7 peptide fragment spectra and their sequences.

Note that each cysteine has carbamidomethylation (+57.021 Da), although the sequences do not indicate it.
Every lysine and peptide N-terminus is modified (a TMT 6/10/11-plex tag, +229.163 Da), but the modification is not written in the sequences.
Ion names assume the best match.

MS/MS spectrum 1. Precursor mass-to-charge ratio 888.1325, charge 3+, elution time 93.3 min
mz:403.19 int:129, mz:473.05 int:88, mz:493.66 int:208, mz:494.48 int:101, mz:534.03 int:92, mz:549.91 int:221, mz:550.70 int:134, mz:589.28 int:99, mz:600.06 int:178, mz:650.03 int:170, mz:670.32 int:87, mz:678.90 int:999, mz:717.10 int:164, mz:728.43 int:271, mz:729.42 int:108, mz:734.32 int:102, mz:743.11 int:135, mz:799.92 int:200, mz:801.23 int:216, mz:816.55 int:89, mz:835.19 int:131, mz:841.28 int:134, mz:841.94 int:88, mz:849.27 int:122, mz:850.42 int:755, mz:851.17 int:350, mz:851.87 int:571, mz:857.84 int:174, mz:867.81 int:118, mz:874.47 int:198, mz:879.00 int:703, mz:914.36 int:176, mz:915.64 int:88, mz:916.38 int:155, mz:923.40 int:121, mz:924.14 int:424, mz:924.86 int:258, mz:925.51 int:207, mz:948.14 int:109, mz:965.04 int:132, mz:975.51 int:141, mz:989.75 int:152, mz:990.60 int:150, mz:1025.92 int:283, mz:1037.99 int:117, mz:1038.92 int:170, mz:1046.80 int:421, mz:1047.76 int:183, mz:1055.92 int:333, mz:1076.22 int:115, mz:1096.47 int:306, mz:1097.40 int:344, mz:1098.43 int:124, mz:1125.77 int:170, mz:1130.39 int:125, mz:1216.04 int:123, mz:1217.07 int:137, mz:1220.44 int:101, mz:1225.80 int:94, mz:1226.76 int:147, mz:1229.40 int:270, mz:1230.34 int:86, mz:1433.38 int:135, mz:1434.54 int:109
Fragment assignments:
403.19	y4
734.32	y7
850.42	y16^2+
924.14	y17^2+
816.55	b6
857.84	b14^2+
965.04	b16^2+
1216.04	b21^2+
670.32	b5-H2O or y13-H2O^2+
Suggested sequence: GTGENQFLTQQPAIITSIMGNGR
Match confidence: high
Mods: only the fixed ones
Bond coverage: 6 of 22
Source protein: Teneurin-2 (Tenm2, Q9WTS5)
Precursor neutral mass: 2661.376 Da

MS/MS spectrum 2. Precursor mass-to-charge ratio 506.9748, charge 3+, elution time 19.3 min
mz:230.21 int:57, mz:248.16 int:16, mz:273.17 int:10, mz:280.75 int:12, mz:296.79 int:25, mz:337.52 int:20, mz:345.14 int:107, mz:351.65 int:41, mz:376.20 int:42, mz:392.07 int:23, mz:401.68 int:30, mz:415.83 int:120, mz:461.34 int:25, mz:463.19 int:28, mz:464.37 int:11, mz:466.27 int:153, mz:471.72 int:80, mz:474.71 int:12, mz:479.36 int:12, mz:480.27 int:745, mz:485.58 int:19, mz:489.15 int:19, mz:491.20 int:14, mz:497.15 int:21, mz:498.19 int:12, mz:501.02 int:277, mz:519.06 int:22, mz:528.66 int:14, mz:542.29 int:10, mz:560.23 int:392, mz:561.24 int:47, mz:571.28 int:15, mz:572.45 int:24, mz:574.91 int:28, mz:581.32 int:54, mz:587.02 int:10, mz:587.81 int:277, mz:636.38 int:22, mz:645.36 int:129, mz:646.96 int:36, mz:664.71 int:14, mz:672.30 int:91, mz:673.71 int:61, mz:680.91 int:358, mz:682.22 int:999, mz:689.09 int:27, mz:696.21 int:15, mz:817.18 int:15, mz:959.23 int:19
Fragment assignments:
376.20	y1
463.19	y2
560.23	y3
587.81	y6^2+
351.65	b2^2+
415.83	b3^2+
480.27	b4^2+
572.45	b6^2+
672.30	y4-NH3
345.14	b1 or y4^2+
471.72	b4-NH3^2+ or b4-H2O^2+
501.02	prec-H2O^3+
464.37	y2 isotope
561.24	y3 isotope
Suggested sequence: DKQEPSK
Match confidence: high
Mods: only the fixed ones
Bond coverage: 6 of 6
Source protein: Serine/threonine-protein phosphatase 2A 56 kDa regulatory subunit (Ppp2r5d, Q7TNL5)
Precursor neutral mass: 1517.903 Da

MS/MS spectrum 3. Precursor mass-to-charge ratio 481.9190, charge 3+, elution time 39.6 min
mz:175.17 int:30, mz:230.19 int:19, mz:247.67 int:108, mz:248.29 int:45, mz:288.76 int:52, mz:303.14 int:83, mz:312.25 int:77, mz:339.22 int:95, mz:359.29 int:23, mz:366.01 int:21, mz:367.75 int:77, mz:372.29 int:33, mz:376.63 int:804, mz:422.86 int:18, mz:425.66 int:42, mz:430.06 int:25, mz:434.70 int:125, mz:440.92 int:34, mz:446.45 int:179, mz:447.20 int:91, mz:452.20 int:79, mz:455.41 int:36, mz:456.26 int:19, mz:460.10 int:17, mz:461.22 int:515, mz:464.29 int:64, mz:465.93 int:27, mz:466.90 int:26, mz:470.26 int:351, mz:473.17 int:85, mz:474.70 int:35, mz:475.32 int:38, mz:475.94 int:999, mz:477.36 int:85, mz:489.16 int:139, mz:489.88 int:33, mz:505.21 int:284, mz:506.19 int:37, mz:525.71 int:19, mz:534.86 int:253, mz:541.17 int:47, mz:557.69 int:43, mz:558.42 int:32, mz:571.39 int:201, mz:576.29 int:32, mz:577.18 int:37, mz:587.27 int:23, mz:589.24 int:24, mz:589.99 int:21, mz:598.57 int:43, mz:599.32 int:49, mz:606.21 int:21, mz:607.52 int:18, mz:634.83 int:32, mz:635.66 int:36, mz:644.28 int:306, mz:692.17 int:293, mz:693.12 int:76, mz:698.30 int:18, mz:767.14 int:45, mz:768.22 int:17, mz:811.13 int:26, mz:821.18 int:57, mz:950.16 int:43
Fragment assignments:
175.17	y1
247.67	y3^2+
312.25	y4^2+
376.63	y5^2+
434.70	y6^2+
339.22	y7^3+
692.17	b4
477.36	y3-NH3
303.14	y4-H2O^2+
693.12	b4 isotope
Suggested sequence: LSFDEEYRR
Match confidence: fairly high
Mods: only the fixed ones
Bond coverage: 6 of 8
Source protein: Adenomatous polyposis coli protein 2 (Apc2, Q9Z1K7)
Precursor neutral mass: 1442.735 Da

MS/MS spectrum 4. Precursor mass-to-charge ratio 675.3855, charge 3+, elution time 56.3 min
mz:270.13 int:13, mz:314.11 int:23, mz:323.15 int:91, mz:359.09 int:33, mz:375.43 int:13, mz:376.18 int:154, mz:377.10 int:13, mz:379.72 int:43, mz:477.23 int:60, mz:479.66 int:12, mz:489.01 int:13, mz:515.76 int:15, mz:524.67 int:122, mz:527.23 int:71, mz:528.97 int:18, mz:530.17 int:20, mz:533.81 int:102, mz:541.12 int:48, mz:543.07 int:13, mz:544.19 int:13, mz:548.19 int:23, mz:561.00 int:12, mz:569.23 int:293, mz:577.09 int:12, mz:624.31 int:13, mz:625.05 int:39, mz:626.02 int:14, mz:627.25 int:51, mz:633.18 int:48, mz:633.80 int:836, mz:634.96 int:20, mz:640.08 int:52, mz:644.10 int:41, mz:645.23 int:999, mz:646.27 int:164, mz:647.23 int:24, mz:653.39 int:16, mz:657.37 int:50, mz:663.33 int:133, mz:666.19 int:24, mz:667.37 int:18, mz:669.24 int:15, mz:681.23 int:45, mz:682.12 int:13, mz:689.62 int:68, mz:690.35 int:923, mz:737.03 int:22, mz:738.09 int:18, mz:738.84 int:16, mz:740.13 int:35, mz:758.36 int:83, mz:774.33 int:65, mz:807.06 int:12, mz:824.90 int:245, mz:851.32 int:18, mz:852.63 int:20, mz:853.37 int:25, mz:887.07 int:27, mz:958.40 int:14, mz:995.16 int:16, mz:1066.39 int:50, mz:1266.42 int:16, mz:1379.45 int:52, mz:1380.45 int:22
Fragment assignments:
376.18	y1
477.23	y2
548.19	y3
645.23	y4
323.15	y4^2+
758.36	y5
379.72	y5^2+
644.10	y11^2+
527.23	b3
1066.39	b9
533.81	b9^2+
569.23	b10^2+
633.80	b11^2+
690.35	b12^2+
774.33	b14^2+
530.17	y3-H2O
627.25	y4-H2O
524.67	b9-H2O^2+
681.23	b12-H2O^2+
377.10	y1 isotope
646.27	y4 isotope
Suggested sequence: EPAPLNGSAAELPATK
Match confidence: high
Mods: only the fixed ones
Bond coverage: 9 of 15
Source protein: Paralemmin-1 (Palm, Q9Z0P4)
Precursor neutral mass: 2023.135 Da

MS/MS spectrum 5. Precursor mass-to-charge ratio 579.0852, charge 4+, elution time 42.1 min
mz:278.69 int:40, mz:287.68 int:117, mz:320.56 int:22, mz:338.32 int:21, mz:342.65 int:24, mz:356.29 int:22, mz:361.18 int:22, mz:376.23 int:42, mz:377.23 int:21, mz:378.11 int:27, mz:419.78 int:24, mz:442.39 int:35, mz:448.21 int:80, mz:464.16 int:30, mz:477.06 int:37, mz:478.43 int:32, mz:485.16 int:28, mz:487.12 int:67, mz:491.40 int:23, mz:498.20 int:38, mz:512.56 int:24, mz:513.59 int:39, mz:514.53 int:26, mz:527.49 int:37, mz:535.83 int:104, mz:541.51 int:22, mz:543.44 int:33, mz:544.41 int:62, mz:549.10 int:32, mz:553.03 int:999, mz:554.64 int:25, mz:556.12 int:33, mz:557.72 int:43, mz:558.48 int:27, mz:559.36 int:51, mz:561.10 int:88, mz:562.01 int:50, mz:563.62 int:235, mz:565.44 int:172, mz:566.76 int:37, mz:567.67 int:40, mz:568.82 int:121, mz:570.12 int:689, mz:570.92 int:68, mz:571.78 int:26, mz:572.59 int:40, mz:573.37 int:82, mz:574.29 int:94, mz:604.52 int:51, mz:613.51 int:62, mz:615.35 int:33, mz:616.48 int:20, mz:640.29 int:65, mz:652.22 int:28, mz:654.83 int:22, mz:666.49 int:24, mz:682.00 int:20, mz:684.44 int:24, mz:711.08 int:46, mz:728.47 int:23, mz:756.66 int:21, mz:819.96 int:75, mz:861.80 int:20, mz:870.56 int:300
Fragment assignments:
376.23	y1
574.29	y3
287.68	y3^2+
615.35	b4
870.56	b15^2+
561.10	y14-H2O^3+
535.83	b9-H2O^2+
Suggested sequence: NLGTPTSSTPRPSITPTK
Match confidence: high
Mods: only the fixed ones
Bond coverage: 3 of 17
Precursor neutral mass: 2312.312 Da

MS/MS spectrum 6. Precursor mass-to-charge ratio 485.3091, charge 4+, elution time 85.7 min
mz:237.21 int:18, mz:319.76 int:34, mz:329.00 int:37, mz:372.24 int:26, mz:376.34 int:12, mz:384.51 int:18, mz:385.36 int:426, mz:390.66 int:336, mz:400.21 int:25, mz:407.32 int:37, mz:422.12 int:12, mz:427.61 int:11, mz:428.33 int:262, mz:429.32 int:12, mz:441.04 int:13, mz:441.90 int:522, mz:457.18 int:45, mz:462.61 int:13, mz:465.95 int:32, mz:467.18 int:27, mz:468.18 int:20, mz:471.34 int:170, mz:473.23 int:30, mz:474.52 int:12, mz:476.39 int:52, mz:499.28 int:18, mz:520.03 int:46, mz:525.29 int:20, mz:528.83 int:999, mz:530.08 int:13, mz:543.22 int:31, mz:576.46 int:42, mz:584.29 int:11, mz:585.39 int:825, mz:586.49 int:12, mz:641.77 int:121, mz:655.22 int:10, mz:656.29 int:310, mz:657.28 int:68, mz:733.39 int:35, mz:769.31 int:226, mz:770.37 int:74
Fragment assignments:
473.23	y2
407.32	y5^2+
471.34	y6^2+
528.83	y7^2+
585.39	y8^2+
390.66	y8^3+
656.29	b4
769.31	b5
385.36	b5^2+
441.90	b6^2+
525.29	b3-H2O
428.33	y9^3+ or a2
641.77	y9^2+ or b9^2+
770.37	b5 isotope
Suggested sequence: LLSLLLDQRPSPK
Match confidence: high
Mods: only the fixed ones
Bond coverage: 6 of 12
Source protein: HECT domain E3 ubiquitin protein ligase 4 (Hectd4, E9Q2E4)
Precursor neutral mass: 1937.207 Da

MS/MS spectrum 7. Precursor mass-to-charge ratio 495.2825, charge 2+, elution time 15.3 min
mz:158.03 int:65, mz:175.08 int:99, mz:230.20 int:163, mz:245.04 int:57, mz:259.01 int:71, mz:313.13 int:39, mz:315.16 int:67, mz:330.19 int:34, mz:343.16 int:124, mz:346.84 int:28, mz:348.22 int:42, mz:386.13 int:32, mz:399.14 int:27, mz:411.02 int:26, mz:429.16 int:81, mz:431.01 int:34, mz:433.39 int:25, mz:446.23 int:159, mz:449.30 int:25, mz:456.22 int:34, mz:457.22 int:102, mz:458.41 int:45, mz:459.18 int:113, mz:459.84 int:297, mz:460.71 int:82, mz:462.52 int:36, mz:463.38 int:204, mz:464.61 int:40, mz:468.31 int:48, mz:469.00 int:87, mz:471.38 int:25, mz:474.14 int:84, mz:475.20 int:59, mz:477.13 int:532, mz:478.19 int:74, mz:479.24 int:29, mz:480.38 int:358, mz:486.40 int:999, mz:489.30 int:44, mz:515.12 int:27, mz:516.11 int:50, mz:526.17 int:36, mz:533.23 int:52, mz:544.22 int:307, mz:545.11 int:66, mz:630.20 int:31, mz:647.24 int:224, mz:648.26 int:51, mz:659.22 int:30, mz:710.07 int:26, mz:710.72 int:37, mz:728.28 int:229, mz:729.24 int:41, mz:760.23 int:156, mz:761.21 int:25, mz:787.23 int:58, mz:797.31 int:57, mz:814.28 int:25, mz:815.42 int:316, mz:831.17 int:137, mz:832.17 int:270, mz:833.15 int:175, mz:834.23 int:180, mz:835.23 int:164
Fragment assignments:
175.08	y1
446.23	y4
533.23	y5
647.24	y6
343.16	b1
457.22	b2
544.22	b3
728.28	b5
815.42	b6
158.03	y1-NH3
245.04	y2-NH3
515.12	y5-H2O
630.20	y6-NH3
526.17	b3-H2O
797.31	b6-H2O
315.16	a1
429.16	a2 or y4-NH3
486.40	prec-H2O^2+
545.11	b3 isotope
648.26	y6 isotope
729.24	b5 isotope
Suggested sequence: LNSPSSR
Match confidence: high
Mods: only the fixed ones
Bond coverage: 5 of 6
Source protein: DNA ligase 3 (Lig3, P97386)
Precursor neutral mass: 988.550 Da

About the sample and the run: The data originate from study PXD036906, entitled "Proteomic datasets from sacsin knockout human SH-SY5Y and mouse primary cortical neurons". Sample origin: Mus musculus. For digestion, trypsin was used. Fragment ions were generated by CID. Fragment m/z values are accurate only to about 0.5.